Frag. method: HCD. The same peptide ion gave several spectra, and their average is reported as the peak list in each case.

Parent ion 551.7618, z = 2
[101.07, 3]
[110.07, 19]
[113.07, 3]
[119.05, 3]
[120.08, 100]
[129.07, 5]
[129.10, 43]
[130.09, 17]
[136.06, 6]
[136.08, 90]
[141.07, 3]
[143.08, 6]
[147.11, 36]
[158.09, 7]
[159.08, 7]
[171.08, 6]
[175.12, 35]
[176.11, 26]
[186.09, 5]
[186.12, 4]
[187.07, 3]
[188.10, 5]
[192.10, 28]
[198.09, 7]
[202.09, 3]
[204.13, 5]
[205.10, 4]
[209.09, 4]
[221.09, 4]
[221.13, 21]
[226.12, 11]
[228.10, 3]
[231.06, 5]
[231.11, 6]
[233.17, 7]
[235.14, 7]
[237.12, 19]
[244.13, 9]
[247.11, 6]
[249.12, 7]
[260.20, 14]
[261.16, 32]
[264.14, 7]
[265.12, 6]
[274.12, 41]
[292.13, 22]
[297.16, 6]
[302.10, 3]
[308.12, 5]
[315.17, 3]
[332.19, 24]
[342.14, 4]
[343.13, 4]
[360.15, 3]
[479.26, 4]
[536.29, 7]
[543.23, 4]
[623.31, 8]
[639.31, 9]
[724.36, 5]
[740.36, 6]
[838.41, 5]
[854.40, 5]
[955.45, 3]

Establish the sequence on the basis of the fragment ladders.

For precursor m/z 551.7618 and charge 2+: neutral mass 1101.509 Da.

The y ions, taken from the C-terminus, build up from water plus a proton (19.018):
y1 147.11: +128.09 = K
y2 261.16: +114.05 = N
y3 332.19: +71.03 = A
y4 479.26: +147.07 = F
y5 536.29: +57.03 = G
y6 639.31: +103.02 = a mass that would fit C
y7 740.36: +101.05 = T
y8 854.40: +114.04 = N
y9 955.45: +101.05 = T
The last y ion falls 147.07 short of MH+, which corresponds to F

Putting the steps together: FTNT<103.02>GFANK. This is not a full sequence.

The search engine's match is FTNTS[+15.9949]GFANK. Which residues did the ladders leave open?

103.02 = S[+15.9949] (calculated 103.027)
The peptide's calculated mass is 1101.509 Da.

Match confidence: 0.99
Fragment ions: 120.08 immonium F | 129.10 y1-H2O | 130.09 y1-NH3 | 147.11 y1 | 221.13 a2 | 231.11 b2-H2O | 244.13 y2-NH3 | 249.12 b2 | 261.16 y2 | 308.12 S[+15.9949]GF internal | 315.17 y3-NH3 | 332.19 y3 | 479.26 y4 | 536.29 y5 | 639.31 y6 | 740.36 y7 | 854.40 y8 | 955.45 y9